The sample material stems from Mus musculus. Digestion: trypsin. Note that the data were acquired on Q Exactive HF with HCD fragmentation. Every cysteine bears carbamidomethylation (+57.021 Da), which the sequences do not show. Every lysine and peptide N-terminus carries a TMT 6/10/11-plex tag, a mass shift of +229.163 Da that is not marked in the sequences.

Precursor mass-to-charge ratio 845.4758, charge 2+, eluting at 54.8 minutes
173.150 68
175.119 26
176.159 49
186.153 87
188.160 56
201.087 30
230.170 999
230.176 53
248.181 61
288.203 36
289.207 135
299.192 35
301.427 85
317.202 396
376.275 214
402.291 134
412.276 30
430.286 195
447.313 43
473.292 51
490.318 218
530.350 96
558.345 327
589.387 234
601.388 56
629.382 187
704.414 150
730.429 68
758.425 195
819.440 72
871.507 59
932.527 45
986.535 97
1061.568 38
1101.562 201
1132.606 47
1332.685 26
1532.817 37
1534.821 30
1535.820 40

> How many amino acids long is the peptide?
11 amino acid residues.

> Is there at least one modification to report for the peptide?
The answer is no.

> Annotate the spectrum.
mz,ion
376.275,y1 +K
490.318,y2 +N
589.387,y3 +V
704.414,y4 +D
819.440,y5 +D
932.527,y6 +L
1061.568,y7 +E
1132.606,y8 +A
317.202,b1 +S
430.286,b2 +L
558.345,b3 +Q
629.382,b4 +A
758.425,b5 +E
871.507,b6 +L
986.535,b7 +D
1101.562,b8 +D
473.292,y2-NH3
412.276,b2-H2O
289.207,a1
402.291,a2
530.350,a3
601.388,a4
730.429,a5
201.087,internal AE
230.170,intact tag

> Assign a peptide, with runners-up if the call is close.
SLQAELDDVNK
Confidence: 99%

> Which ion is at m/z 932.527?
m/z 932.527 is identified as y6, representing the last 6 residues (LDDVNK), charge 1+.

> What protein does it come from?
Occludin (Ocln, Q61146), residues 444 to 454.

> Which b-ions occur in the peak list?
b1, b2, b3, b4, b5, b6, b7 and b8.

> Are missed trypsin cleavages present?
No missed sites.